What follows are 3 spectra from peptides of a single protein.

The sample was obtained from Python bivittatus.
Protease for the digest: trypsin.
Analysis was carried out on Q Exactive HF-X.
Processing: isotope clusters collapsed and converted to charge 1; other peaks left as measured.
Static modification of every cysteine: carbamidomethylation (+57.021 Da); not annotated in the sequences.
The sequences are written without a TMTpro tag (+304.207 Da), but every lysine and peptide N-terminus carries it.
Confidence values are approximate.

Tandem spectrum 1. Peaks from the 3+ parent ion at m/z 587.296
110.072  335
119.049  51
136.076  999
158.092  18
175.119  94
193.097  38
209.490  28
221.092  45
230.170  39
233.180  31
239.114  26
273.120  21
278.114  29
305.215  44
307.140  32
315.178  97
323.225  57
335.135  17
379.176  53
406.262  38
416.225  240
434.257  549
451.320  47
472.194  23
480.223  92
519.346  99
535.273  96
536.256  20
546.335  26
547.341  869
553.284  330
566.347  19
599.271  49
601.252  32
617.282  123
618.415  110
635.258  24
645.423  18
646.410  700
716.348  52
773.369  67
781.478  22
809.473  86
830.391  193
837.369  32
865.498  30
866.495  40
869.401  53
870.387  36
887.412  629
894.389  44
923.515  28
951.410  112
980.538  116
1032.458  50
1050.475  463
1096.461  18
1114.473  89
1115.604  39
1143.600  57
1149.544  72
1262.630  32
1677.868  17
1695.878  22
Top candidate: ELVYGGGYHTGM[Oxidation]R
How sure: almost certain, 99%
Explained peaks: 136.076 immonium Y, 547.341 b2, 646.410 b3, 887.412 y9-CH4SO, 434.257 b1, 1050.475 y10-CH4SO, 110.072 immonium H, 553.284 y5-CH4SO, 416.225 y4-CH4SO, 830.391 y8-CH4SO, 617.282 y5, 980.538 b7, 951.410 y9, 618.415 a3, 519.346 a2, 315.178 y3-CH4SO, 175.119 y1, 480.223 y4, 1114.473 y10, 809.473 b4, 1149.544 y11-CH4SO, 773.369 y7-CH4SO, 1143.600 b8, 379.176 y3, 716.348 y6-CH4SO, 599.271 y5-H2O, 221.092 int(YG), 894.389 y8, 305.215 whole tag, 866.495 b5, 1115.604 a8, 406.262 a1, 193.097 int(YG-CO), 1262.630 y12-CH4SO, 837.369 y7, 278.114 int(YGG), 923.515 b6, 239.114 int(HT), 781.478 a4, 158.092 y1-NH3, 1096.461 y10-H2O, 335.135 int(YGGG)

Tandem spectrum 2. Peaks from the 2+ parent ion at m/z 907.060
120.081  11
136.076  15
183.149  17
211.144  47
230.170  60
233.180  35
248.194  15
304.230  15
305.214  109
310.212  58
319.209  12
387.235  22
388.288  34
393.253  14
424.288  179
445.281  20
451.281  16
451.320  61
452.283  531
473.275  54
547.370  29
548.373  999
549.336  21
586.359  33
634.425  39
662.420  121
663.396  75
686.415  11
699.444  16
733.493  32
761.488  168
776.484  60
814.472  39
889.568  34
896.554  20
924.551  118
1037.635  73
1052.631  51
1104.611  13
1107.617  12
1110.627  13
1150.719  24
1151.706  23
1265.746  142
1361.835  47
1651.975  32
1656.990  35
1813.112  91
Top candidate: FPLVYILDPK
How sure: almost certain, 99%
Explained peaks: 548.373 y2, 452.283 b1, 424.288 a1, 761.488 b4, 1265.746 b8, 662.420 b3, 924.551 b5, 305.214 whole tag, 1813.112 parent, 663.396 y3, 1037.635 b6, 451.320 y1, 776.484 y4, 310.212 int(PLV), 473.275 int(PLVY), 1052.631 y6, 1361.835 y9, 211.144 int(PL), 634.425 a3, 889.568 y5, 586.359 int(PLVYI), 733.493 a4, 1150.719 b7, 1151.706 y7, 549.336 b2, 896.554 a5, 183.149 int(PL-CO), 699.444 int(PLVYIL), 136.076 immonium Y, 120.081 immonium F

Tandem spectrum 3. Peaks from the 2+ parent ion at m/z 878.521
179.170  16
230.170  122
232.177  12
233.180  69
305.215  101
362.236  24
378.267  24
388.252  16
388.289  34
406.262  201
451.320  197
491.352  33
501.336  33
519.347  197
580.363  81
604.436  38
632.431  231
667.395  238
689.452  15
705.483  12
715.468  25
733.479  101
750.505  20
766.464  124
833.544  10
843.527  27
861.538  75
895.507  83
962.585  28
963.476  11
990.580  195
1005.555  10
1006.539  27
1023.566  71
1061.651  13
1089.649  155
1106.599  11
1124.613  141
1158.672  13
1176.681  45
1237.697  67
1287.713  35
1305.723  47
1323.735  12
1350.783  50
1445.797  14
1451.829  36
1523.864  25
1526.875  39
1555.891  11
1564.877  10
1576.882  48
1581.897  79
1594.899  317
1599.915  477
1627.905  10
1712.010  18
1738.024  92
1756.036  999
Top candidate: TLLTQEVSEK
How sure: almost certain, 99%
Explained peaks: 1756.036 parent, 667.395 y3, 632.431 b3, 406.262 b1, 451.320 y1, 519.347 b2, 990.580 b6, 1089.649 b7, 1124.613 y7, 766.464 y4, 305.215 whole tag, 733.479 b4, 895.507 y5, 580.363 y2, 861.538 b5, 1023.566 y6, 1237.697 y8, 1350.783 y9, 1305.723 b9, 1176.681 b8, 604.436 a3, 1287.713 b9-H2O, 491.352 a2, 501.336 b2-H2O, 962.585 a6, 843.527 b5-H2O, 1006.539 y6-NH3, 715.468 b4-H2O, 378.267 a1, 1061.651 a7, 1158.672 b8-H2O, 705.483 a4, 1106.599 y7-H2O, 833.544 a5, 1005.555 y6-H2O

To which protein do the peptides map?
Alpha-2-macroglobulin (LOC103057914, A0A9F5J5F3).

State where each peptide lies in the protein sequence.
TLLTQEVSEK (61-70), FPLVYILDPK (153-162), ELVYGGGYHTGMR (684-696).

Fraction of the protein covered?
They account for 33 of the protein's 1463 residues (2%).